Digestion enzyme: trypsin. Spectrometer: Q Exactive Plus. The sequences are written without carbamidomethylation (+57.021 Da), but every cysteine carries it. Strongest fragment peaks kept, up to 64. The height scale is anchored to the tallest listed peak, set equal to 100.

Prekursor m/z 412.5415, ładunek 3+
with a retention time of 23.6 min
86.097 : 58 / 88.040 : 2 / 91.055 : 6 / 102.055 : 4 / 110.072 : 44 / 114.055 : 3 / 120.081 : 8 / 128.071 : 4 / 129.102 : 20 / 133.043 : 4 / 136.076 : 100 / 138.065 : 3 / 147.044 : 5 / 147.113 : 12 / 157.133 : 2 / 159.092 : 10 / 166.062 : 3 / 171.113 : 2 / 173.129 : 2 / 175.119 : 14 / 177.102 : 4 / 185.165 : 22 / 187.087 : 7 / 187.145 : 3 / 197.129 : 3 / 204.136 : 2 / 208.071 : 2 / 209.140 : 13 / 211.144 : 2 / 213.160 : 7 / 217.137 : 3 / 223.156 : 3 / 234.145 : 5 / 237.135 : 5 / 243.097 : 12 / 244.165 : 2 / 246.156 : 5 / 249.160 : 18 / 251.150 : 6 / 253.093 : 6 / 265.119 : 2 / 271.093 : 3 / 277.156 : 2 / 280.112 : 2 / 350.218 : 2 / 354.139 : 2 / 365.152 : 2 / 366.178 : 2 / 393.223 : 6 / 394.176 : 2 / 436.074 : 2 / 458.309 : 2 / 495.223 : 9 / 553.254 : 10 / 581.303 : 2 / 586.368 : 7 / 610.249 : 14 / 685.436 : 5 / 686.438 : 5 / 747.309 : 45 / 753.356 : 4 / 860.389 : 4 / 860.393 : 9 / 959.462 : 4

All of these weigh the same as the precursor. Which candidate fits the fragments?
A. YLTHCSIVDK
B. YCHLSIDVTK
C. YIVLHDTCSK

YIVLHDTCSK, candidate C. For the b and y ions, the match counts are 3 for A, 1 for B and 9 for C.

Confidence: confident
Matched peaks: y1+ (147.113), y2+ (234.145), y3+ (394.176), y4+ (495.223), y5+ (610.249), y6+ (747.309), y7+ (860.393), y8+ (959.462), b2+ (277.156), y1-H2O+ (129.102), y6-H2O++ (365.152), a2+ (249.160), IV-CO internal (185.165), IV internal (213.160), LH-CO internal (223.156), LH internal (251.150), HD internal (253.093), VLH internal (350.218), HDT internal (354.139), LHD internal (366.178), immonium L/I (86.097), immonium D (88.040), immonium H (110.072), immonium C(cam) (133.043), immonium Y (136.076)